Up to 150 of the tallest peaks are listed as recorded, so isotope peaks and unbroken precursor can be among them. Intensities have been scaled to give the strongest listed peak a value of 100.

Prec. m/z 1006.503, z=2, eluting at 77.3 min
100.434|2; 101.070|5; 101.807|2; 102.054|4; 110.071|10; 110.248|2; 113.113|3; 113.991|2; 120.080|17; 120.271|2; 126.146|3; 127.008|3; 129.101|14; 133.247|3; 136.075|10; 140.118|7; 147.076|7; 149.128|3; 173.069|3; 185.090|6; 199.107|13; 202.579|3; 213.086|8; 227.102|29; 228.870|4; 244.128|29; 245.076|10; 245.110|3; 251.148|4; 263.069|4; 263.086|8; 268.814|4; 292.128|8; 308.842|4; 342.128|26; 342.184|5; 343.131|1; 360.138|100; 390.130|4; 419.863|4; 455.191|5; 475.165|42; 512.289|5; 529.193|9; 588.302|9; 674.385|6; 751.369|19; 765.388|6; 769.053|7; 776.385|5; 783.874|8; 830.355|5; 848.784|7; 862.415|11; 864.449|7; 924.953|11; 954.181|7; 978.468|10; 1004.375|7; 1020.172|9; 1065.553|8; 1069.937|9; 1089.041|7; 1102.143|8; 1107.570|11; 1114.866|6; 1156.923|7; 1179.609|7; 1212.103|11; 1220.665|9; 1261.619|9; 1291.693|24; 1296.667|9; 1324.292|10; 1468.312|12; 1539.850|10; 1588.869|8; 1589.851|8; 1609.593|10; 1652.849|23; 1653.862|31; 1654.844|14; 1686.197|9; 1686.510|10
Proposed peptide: IVDM(ox)LYLKDLAFVDPED
P(correct): 99%
Not ruled out: none found
Theoretical neutral mass: 2010.9860 Da; Bonds covered: 9 of 16; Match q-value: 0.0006; Protein match: Metal transporter (CNNM3, F1N293); Residues whose order the peaks leave open: I1-L5, K8-D9, F12-V13, E16-D17
Assigned peaks: y3 (360.138), y4 (475.165), b14 M+1 (1653.862), y3-H2O (342.128), b11 (1291.693), b14 (1652.849), b6 (751.369), imm F (120.080), b9 (1107.570), imm Y (136.075), y2-H2O (245.076), y11 (1261.619), b10 (1220.665), b5 (588.302), y2 (263.086), b7 (864.449), imm E (102.054), y3-H2O M+1 (343.131)

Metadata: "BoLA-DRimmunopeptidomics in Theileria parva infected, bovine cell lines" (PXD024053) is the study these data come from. Taxonomy: Bos taurus. Cell lysis, BoLA-I depletion then BoLA-DR immunoaffinity capture (ILA-21), acid elution, RP-HPLC fractionation with odd/even pooling; nanoLC-MS/MS on PepMap C18, HCD top20 on Orbitrap Fusion Lumos or Q Exactive HF-X. Peptides analyzed as is, no protease digest.